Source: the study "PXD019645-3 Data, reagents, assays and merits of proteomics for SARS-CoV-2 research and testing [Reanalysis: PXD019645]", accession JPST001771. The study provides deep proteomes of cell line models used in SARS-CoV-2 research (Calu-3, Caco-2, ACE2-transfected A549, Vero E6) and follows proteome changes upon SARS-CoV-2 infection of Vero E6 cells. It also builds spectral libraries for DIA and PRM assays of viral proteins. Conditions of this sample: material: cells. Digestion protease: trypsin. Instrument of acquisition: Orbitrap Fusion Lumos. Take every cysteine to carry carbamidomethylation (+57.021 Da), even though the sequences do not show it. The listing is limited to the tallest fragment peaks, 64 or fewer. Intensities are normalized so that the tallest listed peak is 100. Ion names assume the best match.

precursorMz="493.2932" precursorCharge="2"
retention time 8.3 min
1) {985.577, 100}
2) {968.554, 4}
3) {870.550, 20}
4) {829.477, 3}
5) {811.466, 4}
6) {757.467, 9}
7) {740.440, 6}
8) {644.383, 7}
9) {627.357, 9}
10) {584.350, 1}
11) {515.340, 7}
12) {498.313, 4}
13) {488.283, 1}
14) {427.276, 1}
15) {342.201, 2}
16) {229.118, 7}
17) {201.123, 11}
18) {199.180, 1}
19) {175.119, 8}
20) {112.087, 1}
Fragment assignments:
ion	m/z
y1 +R	175.119
y4 +AIR	515.340
y5 +E	644.383
y6 +I	757.467
y7 +L	870.550
b2 +DL	229.118
b3 +I	342.201
b7	811.466
y3-NH3	427.276
y4-NH3	498.313
y5-NH3	627.357
y6-NH3	740.440
a2	201.123
precursor	985.577
Imm-R-NH3	112.087
Call: DLIEAIRR
Confidence: almost certain, 99%
PTMs: none | Molecular formula: C42H76N14O13 | Theoretical neutral mass: 984.5716 Da | Error: +0.2 ppm | Bond coverage: 5 of 7 | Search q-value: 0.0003 | Measured neutral mass: 984.572 Da | Order not shown by the fragments: A5-R7